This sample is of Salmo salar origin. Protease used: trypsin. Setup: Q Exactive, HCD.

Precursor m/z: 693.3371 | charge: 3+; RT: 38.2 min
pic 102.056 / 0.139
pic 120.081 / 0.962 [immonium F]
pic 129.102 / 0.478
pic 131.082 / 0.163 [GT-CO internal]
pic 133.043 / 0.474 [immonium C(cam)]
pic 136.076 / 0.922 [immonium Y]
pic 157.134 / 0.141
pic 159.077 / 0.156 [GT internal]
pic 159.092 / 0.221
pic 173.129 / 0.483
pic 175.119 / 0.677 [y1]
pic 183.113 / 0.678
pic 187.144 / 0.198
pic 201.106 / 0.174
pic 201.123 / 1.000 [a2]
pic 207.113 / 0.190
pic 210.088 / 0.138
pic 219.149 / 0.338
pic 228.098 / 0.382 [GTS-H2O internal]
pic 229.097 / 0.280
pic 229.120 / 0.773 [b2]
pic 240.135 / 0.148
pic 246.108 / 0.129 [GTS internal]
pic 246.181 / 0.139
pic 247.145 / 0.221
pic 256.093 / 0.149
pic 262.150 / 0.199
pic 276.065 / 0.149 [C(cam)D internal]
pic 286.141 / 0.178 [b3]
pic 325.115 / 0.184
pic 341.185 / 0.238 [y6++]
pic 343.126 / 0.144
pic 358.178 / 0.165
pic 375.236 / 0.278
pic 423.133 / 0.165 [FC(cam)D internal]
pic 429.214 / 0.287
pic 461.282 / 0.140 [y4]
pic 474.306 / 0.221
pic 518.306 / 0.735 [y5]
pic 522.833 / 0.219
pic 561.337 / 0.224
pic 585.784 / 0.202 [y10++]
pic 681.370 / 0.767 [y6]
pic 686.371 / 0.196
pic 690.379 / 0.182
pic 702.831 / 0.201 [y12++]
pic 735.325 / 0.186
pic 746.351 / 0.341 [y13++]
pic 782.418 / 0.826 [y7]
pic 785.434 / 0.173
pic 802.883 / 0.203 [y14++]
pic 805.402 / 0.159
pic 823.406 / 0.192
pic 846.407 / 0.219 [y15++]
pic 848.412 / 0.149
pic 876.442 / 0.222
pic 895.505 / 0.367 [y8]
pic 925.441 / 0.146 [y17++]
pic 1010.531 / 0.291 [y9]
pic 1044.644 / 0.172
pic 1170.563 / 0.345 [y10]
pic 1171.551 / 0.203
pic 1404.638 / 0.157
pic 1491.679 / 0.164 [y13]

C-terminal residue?
The residue is arginine (R).

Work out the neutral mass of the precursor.
With 1.00728 as the proton mass, (m/z − 1.00728) × 3 = 2076.989 Da.

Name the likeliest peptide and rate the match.
LDGTSLSSFC(cam)DLTYGGTKR
Probability: 90%

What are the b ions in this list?
b2 and b3.

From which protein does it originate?
Complement C1q subcomponent subunit C (c1qc, A0ABM3CI90), residues 179 to 197.

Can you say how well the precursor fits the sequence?
m/z calculated: 693.3335. Resulting error: +5.2 ppm.

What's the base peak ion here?
m/z 201.123 is due to a2, that is, the first 2 residues (LD), charge 1+, minus CO.